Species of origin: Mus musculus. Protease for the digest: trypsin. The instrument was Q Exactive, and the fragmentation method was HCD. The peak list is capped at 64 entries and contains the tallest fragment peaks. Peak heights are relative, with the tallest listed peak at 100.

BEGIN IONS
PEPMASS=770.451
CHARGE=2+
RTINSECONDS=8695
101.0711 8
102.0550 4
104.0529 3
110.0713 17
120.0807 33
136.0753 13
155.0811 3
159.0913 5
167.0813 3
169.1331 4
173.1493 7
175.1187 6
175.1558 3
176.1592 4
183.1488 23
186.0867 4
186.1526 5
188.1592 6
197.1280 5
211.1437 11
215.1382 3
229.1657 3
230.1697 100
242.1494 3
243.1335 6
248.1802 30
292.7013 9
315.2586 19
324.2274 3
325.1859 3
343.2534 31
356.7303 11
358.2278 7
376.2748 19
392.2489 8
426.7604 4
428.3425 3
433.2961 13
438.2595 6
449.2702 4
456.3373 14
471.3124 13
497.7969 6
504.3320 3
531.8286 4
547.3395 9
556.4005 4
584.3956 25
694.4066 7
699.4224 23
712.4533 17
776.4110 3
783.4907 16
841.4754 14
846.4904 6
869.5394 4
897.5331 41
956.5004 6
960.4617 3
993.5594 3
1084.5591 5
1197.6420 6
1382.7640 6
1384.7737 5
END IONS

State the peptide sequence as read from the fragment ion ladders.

The precursor's neutral mass is 1538.887 Da, given m/z 770.451 and charge 2+.

y series | from C-terminus | start H2O + H+ (19.018):
y1 376.2748: +357.2570 = K(+229.16)
y2 433.2961: +57.0213 = G
y3 547.3395: +114.0434 = N
y4 694.4066: +147.0671 = F
y5 841.4754: +147.0688 = F
y6 956.5004: +115.0250 = D
y7 1084.5591: +128.0587 = Q
y8 1197.6420: +113.0829 = L/I
Subtract the last y ion from the whole peptide (MH+): 342.25 = L/I with the terminal +229.16

b ladder (N-terminus first), start = proton (1.007):
b1 343.2534: +342.2461 = L/I with the terminal +229.16
b2 456.3373: +113.0839 = L/I
b3 584.3956: +128.0583 = Q
b4 699.4224: +115.0268 = D
b5 846.4904: +147.0680 = F
b6 993.5594: +147.0690 = F
Spacing between the final b ion and MH+ minus water: 528.32 = a gap, left open

The peptide (+229.16)-LLQDFFNGK(+229.16) is the match, with a theoretical mass of 1538.886 Da. The ladders do not distinguish L from I.

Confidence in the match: 0.99
Peak annotations: 376.2748 y1 +K(+229.16), 433.2961 y2 +G, 547.3395 y3 +N, 694.4066 y4 +F, 841.4754 y5 +F, 956.5004 y6 +D, 1084.5591 y7 +Q, 1197.6420 y8 +L, 343.2534 b1 +(+229.16)-L, 456.3373 b2 +L, 584.3956 b3 +Q, 699.4224 b4 +D, 846.4904 b5 +F, 993.5594 b6 +F, 315.2586 a1, 428.3425 a2, 556.4005 a3, 101.0711 imm(Q), 120.0807 imm(F), 230.1697 tag ion